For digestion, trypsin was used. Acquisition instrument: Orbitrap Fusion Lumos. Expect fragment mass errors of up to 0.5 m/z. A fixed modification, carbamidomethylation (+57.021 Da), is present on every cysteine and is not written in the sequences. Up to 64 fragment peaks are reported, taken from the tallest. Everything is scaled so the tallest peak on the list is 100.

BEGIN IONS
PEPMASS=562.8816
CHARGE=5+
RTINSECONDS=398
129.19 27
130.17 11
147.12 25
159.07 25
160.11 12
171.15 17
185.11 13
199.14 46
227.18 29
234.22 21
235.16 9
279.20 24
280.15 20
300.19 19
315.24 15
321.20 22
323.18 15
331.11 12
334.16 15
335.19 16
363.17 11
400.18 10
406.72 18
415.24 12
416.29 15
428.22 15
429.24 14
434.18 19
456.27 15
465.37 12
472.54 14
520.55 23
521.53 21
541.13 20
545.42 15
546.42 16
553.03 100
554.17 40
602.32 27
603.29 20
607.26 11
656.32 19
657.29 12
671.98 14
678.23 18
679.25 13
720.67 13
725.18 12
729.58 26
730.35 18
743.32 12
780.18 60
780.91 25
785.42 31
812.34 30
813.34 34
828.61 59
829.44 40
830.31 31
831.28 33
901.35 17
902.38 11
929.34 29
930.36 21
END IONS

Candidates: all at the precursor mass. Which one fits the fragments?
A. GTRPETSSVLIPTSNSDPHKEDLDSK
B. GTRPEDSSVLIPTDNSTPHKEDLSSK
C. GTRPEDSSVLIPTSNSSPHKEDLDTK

Best fit: B

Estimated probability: 0.99
Fragment ions: 147.12 (y1), 159.07 (b2), 234.22 (y2), 315.24 (b3), 321.20 (y3), 416.29 (y4-H2O), 434.18 (y4), 465.37 (b9++), 553.03 (y15+++), 656.32 (b6), 671.98 (y12++), 678.23 (y6), 729.58 (y13++), 743.32 (b7), 780.18 (y14++), 812.34 (b8-H2O), 813.34 (b8-NH3), 828.61 (y15++), 929.34 (b9), 930.36 (b9 iso1)